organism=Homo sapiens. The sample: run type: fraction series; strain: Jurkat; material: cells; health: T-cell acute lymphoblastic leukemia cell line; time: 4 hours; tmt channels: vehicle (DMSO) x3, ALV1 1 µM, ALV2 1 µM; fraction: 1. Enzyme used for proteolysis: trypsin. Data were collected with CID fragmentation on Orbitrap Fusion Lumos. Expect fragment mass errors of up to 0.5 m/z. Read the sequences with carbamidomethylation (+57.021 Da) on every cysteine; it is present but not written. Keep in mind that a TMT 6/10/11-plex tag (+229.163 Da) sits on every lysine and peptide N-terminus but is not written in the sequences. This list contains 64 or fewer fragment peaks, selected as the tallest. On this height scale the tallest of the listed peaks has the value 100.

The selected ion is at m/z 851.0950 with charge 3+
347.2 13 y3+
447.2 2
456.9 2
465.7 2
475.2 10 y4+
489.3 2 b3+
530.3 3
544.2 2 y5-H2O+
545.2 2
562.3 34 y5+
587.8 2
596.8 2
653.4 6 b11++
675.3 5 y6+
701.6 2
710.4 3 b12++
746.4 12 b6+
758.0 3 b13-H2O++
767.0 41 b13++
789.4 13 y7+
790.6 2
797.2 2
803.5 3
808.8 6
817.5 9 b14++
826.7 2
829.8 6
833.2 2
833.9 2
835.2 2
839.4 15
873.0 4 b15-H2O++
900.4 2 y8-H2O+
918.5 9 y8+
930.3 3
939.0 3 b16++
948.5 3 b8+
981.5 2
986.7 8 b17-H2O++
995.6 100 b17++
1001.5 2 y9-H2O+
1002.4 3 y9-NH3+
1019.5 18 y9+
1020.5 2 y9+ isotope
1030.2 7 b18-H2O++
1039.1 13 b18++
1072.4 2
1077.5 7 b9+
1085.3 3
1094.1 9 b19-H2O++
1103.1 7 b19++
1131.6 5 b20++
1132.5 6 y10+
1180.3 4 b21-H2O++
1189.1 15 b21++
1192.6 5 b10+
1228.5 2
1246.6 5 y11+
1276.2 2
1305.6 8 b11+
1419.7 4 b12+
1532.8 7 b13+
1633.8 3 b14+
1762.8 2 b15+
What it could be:
1. SATSGLTTEDLNLTENISQGDR - 99%
Mods: only the fixed ones; Molecular formula: C101[13C]4H176N29[15N]O43; Monoisotopic mass: 2550.2612 Da; Cleavages seen: 16 of 21; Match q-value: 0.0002; From protein: Centrosomal protein of 290 kDa (CEP290, O15078); Protein positions: 567-588; Taxon: Homo sapiens; Precursor neutral mass: 2550.263 Da